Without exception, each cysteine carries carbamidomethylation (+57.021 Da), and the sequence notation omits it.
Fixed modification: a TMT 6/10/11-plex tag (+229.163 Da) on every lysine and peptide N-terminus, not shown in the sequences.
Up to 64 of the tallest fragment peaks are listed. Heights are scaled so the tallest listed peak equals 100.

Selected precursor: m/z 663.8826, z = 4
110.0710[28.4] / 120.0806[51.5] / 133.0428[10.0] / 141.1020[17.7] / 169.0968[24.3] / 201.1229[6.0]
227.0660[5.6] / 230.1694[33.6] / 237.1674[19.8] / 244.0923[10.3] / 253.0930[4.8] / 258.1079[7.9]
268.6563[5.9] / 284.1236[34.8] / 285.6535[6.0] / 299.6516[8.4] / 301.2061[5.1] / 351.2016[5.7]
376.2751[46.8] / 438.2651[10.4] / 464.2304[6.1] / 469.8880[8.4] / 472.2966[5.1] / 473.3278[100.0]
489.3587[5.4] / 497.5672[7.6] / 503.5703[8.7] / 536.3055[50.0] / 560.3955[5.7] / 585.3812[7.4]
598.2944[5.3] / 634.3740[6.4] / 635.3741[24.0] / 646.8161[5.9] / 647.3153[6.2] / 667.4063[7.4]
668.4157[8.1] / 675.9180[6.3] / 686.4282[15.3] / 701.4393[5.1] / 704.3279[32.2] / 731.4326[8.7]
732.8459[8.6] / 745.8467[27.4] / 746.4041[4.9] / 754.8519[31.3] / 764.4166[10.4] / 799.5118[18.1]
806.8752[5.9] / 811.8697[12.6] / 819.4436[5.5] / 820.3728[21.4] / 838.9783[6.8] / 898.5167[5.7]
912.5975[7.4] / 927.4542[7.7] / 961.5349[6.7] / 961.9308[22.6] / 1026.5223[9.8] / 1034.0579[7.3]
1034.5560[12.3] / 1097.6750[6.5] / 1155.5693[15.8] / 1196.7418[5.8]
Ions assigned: 110.0710: H immonium | 120.0806: F immonium | 230.1694: cleaved tag | 237.1674: y2++ | 376.2751: y1 | 472.2966: b2 | 473.3278: y2 | 585.3812: b3 | 667.4063: b10++ | 668.4157: b4-H2O | 686.4282: b4 | 701.4393: y4 | 731.4326: b11++ | 799.5118: b5 | 838.9783: b14++ | 912.5975: b6 | 1034.0579: b17++ | 1034.5560: b17++ 13C | 1097.6750: b8 | 1196.7418: b9
Sequence: EILTLLQGVHQGTGFQDIPK
Match confidence: firm
Theoretical neutral mass: 2651.5052 Da; Mass error: -1.5 ppm; Intensity explained: 43%; Bond coverage: 14 of 19; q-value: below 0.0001; Protein match: Translin (Tsn, Q62348); Organism: Mus musculus; Measured neutral mass: 2651.501 Da

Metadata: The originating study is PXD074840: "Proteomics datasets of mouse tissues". The biological material was derived from Mus musculus. Sample details: strain: C57BL/6N; sex: male and female mixed in TMT set. The digest was prepared with trypsin. Acquisition: HCD on Orbitrap Exploris 240.